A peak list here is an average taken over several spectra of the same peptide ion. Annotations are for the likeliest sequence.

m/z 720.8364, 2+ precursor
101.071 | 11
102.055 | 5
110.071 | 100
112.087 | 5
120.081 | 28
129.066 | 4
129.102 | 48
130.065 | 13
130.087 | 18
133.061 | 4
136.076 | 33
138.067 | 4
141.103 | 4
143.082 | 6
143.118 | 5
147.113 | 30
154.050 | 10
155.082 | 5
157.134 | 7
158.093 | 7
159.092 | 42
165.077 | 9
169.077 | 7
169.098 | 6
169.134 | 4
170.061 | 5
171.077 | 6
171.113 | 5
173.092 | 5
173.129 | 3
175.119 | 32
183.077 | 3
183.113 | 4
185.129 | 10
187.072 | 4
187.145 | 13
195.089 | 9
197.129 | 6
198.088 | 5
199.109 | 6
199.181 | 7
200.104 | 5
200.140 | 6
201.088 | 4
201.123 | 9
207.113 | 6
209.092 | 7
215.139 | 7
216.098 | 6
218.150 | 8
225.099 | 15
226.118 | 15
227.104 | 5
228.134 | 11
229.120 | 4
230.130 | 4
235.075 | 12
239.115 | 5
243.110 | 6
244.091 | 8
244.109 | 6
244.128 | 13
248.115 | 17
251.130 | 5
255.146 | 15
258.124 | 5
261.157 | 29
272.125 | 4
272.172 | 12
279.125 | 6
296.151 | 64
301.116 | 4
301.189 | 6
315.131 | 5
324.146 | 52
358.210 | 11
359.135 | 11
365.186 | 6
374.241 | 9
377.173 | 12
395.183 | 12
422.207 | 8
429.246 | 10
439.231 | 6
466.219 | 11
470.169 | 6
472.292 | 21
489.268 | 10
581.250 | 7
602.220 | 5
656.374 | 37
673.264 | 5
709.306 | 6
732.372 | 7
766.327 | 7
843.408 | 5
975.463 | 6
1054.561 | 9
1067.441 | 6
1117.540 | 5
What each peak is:
110.071	immonium H
296.151	a2
324.146	b2
129.102	y1-H2O
159.092	immonium W
147.113	y1
261.157	y2
130.087	y1-NH3
244.128	y2-NH3
377.173	b3-H2O
395.183	b3
359.135	internal GWD
466.219	b4
101.071	immonium Q
489.268	y4
374.241	y3
422.207	y7-NH3++
766.327	b7
581.250	b5
732.372	y6
1067.441	b9
709.306	b6
975.463	y8
315.131	internal AN(deam)Q
843.408	y7-NH3
1117.540	y10
301.116	internal N(deam)QG
Ranked matches:
* HWAAN(deam)QGWDLNK: 99%
Elemental formula: C65H89N19O19; Calculated mass: 1439.6582 Da; Cleavages seen: 10 of 11; Protein: D-galactose/methyl-galactoside binding periplasmic protein MglB (mglB, P0AEE5); Location: 149-160; Residues whose order the peaks leave open: H1-W2

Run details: The sample was obtained from Escherichia coli. Precursor fragmentation: HCD.